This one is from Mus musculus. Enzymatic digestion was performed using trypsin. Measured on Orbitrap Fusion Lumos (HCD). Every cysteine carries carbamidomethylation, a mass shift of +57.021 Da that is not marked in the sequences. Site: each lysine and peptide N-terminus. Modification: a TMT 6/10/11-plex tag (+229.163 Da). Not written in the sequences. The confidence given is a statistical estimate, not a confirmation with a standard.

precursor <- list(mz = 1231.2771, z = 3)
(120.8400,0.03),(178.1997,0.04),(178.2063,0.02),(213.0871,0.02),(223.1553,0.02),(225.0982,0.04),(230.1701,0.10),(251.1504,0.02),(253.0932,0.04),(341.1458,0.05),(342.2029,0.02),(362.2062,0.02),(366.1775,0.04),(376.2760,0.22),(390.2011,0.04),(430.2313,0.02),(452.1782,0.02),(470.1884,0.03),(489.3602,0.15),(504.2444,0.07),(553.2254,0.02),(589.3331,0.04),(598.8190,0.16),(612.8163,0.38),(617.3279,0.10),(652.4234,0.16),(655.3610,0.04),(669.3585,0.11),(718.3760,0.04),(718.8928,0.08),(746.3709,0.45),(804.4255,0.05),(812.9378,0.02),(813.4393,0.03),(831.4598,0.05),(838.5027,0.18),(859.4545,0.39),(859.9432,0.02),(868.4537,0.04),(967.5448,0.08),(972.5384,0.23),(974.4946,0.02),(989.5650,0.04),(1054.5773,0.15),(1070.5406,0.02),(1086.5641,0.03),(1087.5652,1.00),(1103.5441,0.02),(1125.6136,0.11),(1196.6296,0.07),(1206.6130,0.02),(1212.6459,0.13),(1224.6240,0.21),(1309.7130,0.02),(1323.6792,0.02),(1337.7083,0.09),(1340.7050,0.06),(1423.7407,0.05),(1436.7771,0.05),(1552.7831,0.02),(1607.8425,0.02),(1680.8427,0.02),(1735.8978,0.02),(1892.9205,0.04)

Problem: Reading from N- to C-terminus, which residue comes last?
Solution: Lysine, written K.

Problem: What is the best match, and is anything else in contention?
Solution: CNLEIIDHIVGNQPDQEM(+15.99)QSASEWYLK
Conf.: 99%

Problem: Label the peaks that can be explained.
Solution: 213.0871 int PD | 223.1553 int HI-CO | 225.0982 int DH-CO | 230.1701 whole tag | 251.1504 int HI | 253.0932 int DH | 341.1458 int QPD | 342.2029 int IID | 362.2062 a1 | 366.1775 int IDH | 376.2760 y1 | 390.2011 b1 | 470.1884 int PDQE | 489.3602 y2 | 504.2444 b2 | 589.3331 a3 | 612.8163 b8²⁺ | 617.3279 b3 | 652.4234 y3 | 669.3585 b9²⁺ | 718.3760 a4 | 718.8928 b10²⁺ | 746.3709 b4 | 804.4255 b12²⁺ | 831.4598 a5 | 838.5027 y4 | 859.4545 b5 | 859.9432 b13-NH3²⁺ | 868.4537 b13²⁺ | 967.5448 y5 | 972.5384 b6 | 974.4946 b15²⁺ | 1054.5773 y6 | 1070.5406 b7-NH3 | 1087.5652 b7 | 1125.6136 y7 | 1196.6296 a8 | 1206.6130 b8-H2O | 1212.6459 y8 | 1224.6240 b8 | 1309.7130 a9 | 1323.6792 y9-NH3 | 1337.7083 b9 | 1340.7050 y9 | 1423.7407 y10-CH4SO | 1436.7771 b10 | 1552.7831 y11-CH4SO | 1607.8425 b12 | 1680.8427 y12-CH4SO | 1735.8978 b13 | 1892.9205 y14-CH4SO

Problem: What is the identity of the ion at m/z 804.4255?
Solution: For m/z 804.4255, the assignment is b12²⁺: the first 12 residues (CNLEIIDHIVGN), charge 2+.

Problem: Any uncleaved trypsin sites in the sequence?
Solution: No missed sites.

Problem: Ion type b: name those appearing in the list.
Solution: b1, b2, b3, b4, b5, b6, b7, b8, b9, b10, b12, b13 and b15.